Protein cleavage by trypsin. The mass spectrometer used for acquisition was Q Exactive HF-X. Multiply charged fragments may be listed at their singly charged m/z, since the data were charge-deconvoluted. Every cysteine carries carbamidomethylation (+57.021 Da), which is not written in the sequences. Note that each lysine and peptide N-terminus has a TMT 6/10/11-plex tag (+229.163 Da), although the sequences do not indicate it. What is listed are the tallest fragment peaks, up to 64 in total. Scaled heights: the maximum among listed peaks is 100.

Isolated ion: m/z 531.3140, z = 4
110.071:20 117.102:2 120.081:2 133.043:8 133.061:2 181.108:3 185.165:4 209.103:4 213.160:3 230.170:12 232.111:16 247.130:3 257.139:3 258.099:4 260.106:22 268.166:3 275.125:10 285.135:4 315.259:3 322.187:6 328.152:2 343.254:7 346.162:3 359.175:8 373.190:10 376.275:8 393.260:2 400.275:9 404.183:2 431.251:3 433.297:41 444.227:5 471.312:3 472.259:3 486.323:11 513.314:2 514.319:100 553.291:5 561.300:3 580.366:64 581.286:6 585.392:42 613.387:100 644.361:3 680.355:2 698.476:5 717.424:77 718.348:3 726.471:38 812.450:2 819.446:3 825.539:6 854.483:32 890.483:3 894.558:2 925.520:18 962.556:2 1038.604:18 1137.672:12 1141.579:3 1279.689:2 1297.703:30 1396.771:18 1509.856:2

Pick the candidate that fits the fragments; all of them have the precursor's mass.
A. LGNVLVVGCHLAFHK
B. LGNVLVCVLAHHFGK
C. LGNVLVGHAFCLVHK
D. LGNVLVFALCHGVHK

Option B.

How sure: 99%
Interpreted peaks: {"b4": 613.387, "b3": 514.319, "y4": 717.424, "y3": 580.366, "a4": 585.392, "y2": 433.297, "b5": 726.471, "y5": 854.483, "y9": 1297.703, "VC internal": 260.106, "imm. H": 110.071, "y6": 925.520, "y10": 1396.771, "y7": 1038.604, "VC-CO internal": 232.111, "intact tag": 230.170, "y8": 1137.672, "a3": 486.323, "HH internal": 275.125, "LVC internal": 373.190, "b2": 400.275, "imm. C(cam)": 133.043, "VCV internal": 359.175, "y1": 376.275, "b1": 343.254, "LAH internal": 322.187, "b6": 825.539, "CVLA internal": 444.227, "a5": 698.476, "AH internal": 209.103, "HF internal": 285.135, "VL-CO internal": 185.165, "a1": 315.259, "HF-CO internal": 257.139, "AHH internal": 346.162, "HH-CO internal": 247.130, "VLVC internal": 472.259, "VL internal": 213.160, "AH-CO internal": 181.108, "y11": 1509.856, "imm. F": 120.081}